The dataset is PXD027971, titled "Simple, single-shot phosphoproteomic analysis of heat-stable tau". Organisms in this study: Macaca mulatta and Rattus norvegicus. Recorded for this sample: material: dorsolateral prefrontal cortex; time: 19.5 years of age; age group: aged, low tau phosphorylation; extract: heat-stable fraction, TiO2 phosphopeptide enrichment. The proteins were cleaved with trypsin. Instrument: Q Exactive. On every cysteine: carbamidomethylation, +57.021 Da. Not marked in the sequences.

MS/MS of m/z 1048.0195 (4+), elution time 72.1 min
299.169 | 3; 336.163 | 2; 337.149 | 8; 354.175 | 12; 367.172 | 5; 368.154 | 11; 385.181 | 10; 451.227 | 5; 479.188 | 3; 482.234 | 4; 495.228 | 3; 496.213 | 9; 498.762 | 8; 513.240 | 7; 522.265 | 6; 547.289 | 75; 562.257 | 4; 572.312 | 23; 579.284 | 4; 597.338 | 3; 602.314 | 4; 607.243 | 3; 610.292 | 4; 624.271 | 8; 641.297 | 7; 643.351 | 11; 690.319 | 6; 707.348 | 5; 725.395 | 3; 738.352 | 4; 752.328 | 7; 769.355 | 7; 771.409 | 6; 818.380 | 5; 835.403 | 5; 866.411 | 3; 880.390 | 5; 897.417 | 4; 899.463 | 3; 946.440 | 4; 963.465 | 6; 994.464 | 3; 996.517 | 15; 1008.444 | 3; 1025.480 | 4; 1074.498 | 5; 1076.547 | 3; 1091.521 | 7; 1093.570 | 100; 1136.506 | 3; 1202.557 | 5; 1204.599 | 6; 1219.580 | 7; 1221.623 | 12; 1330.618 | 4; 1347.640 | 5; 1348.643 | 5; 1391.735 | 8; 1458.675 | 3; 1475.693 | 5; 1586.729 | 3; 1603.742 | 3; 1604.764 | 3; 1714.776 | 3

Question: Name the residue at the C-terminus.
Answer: It is arginine (R).

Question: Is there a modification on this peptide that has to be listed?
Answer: Nope.

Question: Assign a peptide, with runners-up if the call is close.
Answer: QPQPQQQQQQQQQQQQQQQQQGLGLQPPQQAPTQAR
Match confidence: 99%
Alternatives: none in contention

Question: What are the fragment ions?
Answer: 572.312 (y5), 643.351 (y6 +A), 771.409 (y7 +Q), 899.463 (y8 +Q), 996.517 (y9 +P), 498.762 (y9++), 1093.570 (y10 +P), 547.289 (y10++), 1221.623 (y11 +Q), 1391.735 (y13 +GL), 354.175 (b3 +QPQ), 451.227 (b4 +P), 579.284 (b5 +Q), 707.348 (b6 +Q), 835.403 (b7 +Q), 963.465 (b8 +Q), 1091.521 (b9 +Q), 1219.580 (b10 +Q), 1347.640 (b11 +Q), 1475.693 (b12 +Q), 1603.742 (b13 +Q), 1076.547 (y10-NH3), 1204.599 (y11-NH3), 602.314 (y11-H2O++), 336.163 (b3-H2O), 337.149 (b3-NH3), 562.257 (b5-NH3), 690.319 (b6-NH3), 818.380 (b7-NH3), 946.440 (b8-NH3), 1074.498 (b9-NH3), 1202.557 (b10-NH3), 1330.618 (b11-NH3), 1458.675 (b12-NH3), 1586.729 (b13-NH3), 1714.776 (b14-NH3), 299.169 (internal QGL), 385.181 (internal QQQ), 482.234 (internal QPQQ), 513.240 (internal QQQQ), 522.265 (internal PPQQA), 610.292 (internal PQQQQ), 738.352 (internal PQQQQQ), 1348.643 (b11 isotope)